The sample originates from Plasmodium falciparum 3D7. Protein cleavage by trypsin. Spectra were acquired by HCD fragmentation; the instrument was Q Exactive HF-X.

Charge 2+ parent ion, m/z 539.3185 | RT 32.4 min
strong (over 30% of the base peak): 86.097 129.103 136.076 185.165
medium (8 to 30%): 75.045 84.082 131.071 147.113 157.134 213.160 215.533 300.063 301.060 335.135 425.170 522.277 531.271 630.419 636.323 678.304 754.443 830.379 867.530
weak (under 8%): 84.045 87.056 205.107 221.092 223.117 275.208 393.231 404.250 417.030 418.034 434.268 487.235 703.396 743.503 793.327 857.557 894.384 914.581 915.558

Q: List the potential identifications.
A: YGNILLEKK
Match probability: 99%

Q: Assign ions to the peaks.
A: 86.10 [imm L/I], 136.08 [imm Y], 129.10 [y1-H2O], 84.08 [imm K-NH3], 147.11 [y1], 630.42 [y5], 335.14 [b3], 275.21 [y2], 221.09 [b2], 87.06 [imm N], 743.50 [y6], 84.05 [imm E-H2O], 404.25 [y3]

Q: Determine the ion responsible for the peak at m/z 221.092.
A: The annotation at m/z 221.092 is b2, which stands for the first 2 residues (YG), charge 1+.

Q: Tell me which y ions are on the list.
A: y1, y2, y3, y5 and y6.